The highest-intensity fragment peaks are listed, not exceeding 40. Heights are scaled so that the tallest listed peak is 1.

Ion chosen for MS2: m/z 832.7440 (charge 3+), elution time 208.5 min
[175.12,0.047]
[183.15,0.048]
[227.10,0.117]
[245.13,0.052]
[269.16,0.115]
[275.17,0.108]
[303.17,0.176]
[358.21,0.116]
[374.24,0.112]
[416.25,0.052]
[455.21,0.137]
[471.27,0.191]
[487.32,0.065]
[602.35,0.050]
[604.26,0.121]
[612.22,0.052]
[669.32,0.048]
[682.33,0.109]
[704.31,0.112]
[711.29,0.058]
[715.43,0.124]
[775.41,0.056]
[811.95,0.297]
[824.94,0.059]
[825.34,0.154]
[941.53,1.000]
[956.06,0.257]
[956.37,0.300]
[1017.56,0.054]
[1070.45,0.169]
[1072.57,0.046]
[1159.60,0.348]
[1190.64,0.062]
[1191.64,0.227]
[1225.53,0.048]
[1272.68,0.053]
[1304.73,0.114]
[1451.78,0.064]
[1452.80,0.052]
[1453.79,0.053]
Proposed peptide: MPDMHVNMPK(carb)ISMPEIDLNLK (confidence 98%)
Calculated mass: 2495.2045 Da; Error: +2.3 ppm; Matched intensity: 58%; Bonds covered: 12 of 20; Source protein: Neuroblast differentiation-associated protein AHNAK (AHNAK, Q09666); Measured neutral mass: 2495.210 Da
Marked peaks: y3 (374.24) | y4 (487.32) | y5 (602.35) | y6 (715.43) | y8 (941.53) | y8^2 (471.27) | y9 (1072.57) | y10 (1159.60) | y11 (1272.68) | b5 (612.22) | b6 (711.29) | b7 (825.34) | b8 (956.37) | b10-NH3^2 (604.26) | b12-NH3^2 (704.31) | PE internal (227.10) | PK(carb) internal (269.16) | PEID internal (455.21)

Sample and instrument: Sample origin: Homo sapiens. Sample details: strain: LoVo. The protease here was trypsin. Peptide fragmentation: HCD.